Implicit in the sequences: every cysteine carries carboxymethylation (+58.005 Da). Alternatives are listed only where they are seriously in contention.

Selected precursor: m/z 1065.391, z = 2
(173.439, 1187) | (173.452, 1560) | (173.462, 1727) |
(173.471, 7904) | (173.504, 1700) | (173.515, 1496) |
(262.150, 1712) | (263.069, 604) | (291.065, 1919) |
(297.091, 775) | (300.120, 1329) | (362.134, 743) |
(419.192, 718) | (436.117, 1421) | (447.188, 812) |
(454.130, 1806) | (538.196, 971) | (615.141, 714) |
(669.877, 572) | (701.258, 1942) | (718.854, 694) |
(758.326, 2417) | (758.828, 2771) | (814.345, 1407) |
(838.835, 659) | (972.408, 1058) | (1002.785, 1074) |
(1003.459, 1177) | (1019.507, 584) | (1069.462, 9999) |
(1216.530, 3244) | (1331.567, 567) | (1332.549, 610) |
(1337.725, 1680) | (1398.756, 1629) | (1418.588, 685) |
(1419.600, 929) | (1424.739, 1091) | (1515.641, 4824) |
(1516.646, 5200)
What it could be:
1. ECYCPSDFPSALYCDSR | near certain, 99%
Calculated monoisotopic mass: 2128.7700 Da
Bonds covered: 12 of 16
Species: Sus scrofa
Order not shown by the fragments: E1-C2, S10-A11, C14-D15, S16-R17
What each peak is:
(173.439, 1187) (none) | (173.452, 1560) (none) | (173.462, 1727) (none) |
(173.471, 7904) (none) | (173.504, 1700) (none) | (173.515, 1496) (none) |
(262.150, 1712) (y2) | (263.069, 604) (a2) | (291.065, 1919) (b2) |
(297.091, 775) (none) | (300.120, 1329) (PSD internal) | (362.134, 743) (none) |
(419.192, 718) (none) | (436.117, 1421) (b3-H2O) | (447.188, 812) (PSDF internal) |
(454.130, 1806) (b3) | (538.196, 971) (y4) | (615.141, 714) (b4) |
(669.877, 572) (none) | (701.258, 1942) (y5) | (718.854, 694) (none) |
(758.326, 2417) (y13^2) | (758.828, 2771) (y13^2 M+1) | (814.345, 1407) (y6) |
(838.835, 659) (y14^2) | (972.408, 1058) (y8) | (1002.785, 1074) (none) |
(1003.459, 1177) (none) | (1019.507, 584) (none) | (1069.462, 9999) (y9) |
(1216.530, 3244) (y10) | (1331.567, 567) (y11) | (1332.549, 610) (none) |
(1337.725, 1680) (none) | (1398.756, 1629) (none) | (1418.588, 685) (y12) |
(1419.600, 929) (y12 M+1) | (1424.739, 1091) (none) | (1515.641, 4824) (y13) |
(1516.646, 5200) (y13 M+1)

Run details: The sample was obtained from Sus scrofa. The sample: material: vocal fold; treatment: native (not decellularized). Protease for the digest: trypsin. The instrument was Orbitrap Fusion.